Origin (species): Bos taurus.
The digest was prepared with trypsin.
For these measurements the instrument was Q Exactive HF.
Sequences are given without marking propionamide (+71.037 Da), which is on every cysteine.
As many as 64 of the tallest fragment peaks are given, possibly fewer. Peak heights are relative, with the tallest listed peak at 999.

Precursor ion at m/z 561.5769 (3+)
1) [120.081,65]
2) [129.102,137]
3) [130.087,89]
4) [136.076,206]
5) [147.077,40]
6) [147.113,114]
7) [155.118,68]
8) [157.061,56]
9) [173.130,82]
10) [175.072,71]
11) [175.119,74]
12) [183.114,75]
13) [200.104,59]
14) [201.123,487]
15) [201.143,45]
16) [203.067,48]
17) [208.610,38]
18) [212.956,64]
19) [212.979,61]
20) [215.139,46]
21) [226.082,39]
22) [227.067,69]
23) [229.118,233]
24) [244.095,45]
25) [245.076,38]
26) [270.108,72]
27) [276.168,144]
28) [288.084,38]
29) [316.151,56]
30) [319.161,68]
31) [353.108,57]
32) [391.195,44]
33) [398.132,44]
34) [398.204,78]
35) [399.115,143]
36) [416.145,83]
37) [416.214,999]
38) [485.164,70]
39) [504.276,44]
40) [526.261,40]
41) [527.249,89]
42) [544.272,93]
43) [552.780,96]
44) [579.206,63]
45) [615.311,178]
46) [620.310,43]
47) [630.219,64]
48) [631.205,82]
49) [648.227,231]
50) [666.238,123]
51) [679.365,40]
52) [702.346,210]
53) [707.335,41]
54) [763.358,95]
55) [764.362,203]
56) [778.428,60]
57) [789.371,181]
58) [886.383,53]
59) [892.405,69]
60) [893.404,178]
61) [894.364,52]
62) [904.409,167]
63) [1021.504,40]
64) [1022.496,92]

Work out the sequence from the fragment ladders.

For the precursor at m/z 561.5769 in charge state 3+, the neutral mass is 1681.709 Da.

y ions read from the C-terminal end; the starting point is water plus a proton (19.018):
y1 147.113: +128.095 = K
y3 319.161: +172.048 = a gap, perhaps D + G
y4 416.214: +97.053 = P
y5 544.272: +128.058 = Q
y6 615.311: +71.039 = A
y7 702.346: +87.035 = S
y8 789.371: +87.025 = S
y9 904.409: +115.038 = D
Between the last y ion and the whole peptide (MH+): 778.31 = residues not identified by this step

b ladder from the N-terminus, baseline proton = 1.007:
b2 244.095: +243.088 = a gap, perhaps D + Q, or E + N, or G + W
b4 416.145: +172.050 = a gap, perhaps D + G
b5 579.206: +163.061 = Y
b6 666.238: +87.032 = S
b8 894.364: +228.126 = a gap, perhaps D + L/I, or E + V

From b 666.238, y 904.409 and the neutral mass: 113.08 = L/I

Reading, N- to C-terminus: <gap 243.088><gap 172.050>YSLDSSAQP<gap 172.048>K (unresolved stretches are given as masses). I and L are not distinguished.

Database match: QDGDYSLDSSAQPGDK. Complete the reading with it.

- QD: calculated 243.086, observed 243.088
- GD: calculated 172.048, observed 172.050
- GD: calculated 172.048, observed 172.048
Total: 1681.707 Da calculated, 1681.709 Da from the precursor.

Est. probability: 0.99
Assignments: 129.102 = y1-H2O, 130.087 = y1-NH3, 136.076 = immonium Y, 147.077 = int(SS-CO), 147.113 = y1, 157.061 = int(SS-H2O), 173.130 = int(SL-CO), 175.072 = int(SS), 183.114 = int(SL-H2O), 200.104 = int(AQ), 201.123 = int(SL), 203.067 = int(DS), 208.610 = y4^2, 226.082 = b2-H2O, 227.067 = b2-NH3, 244.095 = b2, 270.108 = int(PGD), 288.084 = int(DGD), 316.151 = int(SLD), 319.161 = y3, 398.132 = b4-H2O, 398.204 = y4-H2O, 399.115 = b4-NH3, 416.145 = b4, 416.214 = y4, 526.261 = y5-H2O, 527.249 = y5-NH3, 544.272 = y5, 579.206 = b5, 615.311 = y6, 648.227 = b6-H2O, 666.238 = b6, 702.346 = y7, 789.371 = y8, 886.383 = y9-H2O, 894.364 = b8, 904.409 = y9
Further peaks fit a co-eluting peptide: DLEGSDIDTR, 2+, precursor 560.76. Ions: 175.119 = y1, 229.118 = b2, 276.168 = y2, 391.195 = y3, 504.276 = y4, 763.358 = y7, 892.405 = y8